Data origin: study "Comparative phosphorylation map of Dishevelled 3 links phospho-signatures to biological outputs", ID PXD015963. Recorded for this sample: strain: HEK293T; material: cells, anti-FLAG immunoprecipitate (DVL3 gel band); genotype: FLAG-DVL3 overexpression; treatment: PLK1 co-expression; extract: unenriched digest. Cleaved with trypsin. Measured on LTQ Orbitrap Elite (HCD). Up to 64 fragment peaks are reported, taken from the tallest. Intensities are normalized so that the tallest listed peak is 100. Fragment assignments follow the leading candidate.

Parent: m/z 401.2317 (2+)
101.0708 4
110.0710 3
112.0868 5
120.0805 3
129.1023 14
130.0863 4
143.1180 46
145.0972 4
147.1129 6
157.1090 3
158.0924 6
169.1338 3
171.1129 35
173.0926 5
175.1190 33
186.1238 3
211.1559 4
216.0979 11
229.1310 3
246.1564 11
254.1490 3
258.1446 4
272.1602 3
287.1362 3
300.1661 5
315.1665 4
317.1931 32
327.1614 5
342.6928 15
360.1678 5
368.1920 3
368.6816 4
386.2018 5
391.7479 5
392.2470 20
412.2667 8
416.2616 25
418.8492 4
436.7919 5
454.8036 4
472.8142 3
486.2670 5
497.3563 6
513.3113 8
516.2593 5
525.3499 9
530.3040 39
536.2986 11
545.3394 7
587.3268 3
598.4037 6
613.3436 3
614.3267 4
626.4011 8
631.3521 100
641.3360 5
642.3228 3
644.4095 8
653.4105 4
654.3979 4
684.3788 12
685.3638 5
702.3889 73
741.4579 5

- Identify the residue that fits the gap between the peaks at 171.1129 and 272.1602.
  A difference of 101.0473 is observed; it matches threonine (T), residue mass 101.0477.

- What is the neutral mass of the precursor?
  A neutral mass of 800.449 Da follows from (m/z − 1.00728) × 2.

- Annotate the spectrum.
  175.12 y(1), 246.16 y(2), 317.19 y(3), 416.26 y(4), 530.30 y(5), 631.35 y(6), 702.39 y(7), 171.11 b(2), 272.16 b(3), 386.20 b(4), 157.11 y(1)-H2O, 158.09 y(1)-NH3, 229.13 y(2)-NH3, 300.17 y(3)-NH3, 613.34 y(6)-H2O, 614.33 y(6)-NH3, 684.38 y(7)-H2O, 685.36 y(7)-NH3, 342.69 y(7)-H2O++, 254.15 b(3)-H2O, 368.19 b(4)-H2O, 143.12 a(2), 145.10 AT-CO internal, 173.09 AT internal, 216.10 TN internal, 287.14 ATN internal, 315.17 TNV internal, 112.09 imm. R-NH3

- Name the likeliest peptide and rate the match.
  1) VATNVAAR (99%)

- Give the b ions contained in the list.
  b2, b3 and b4.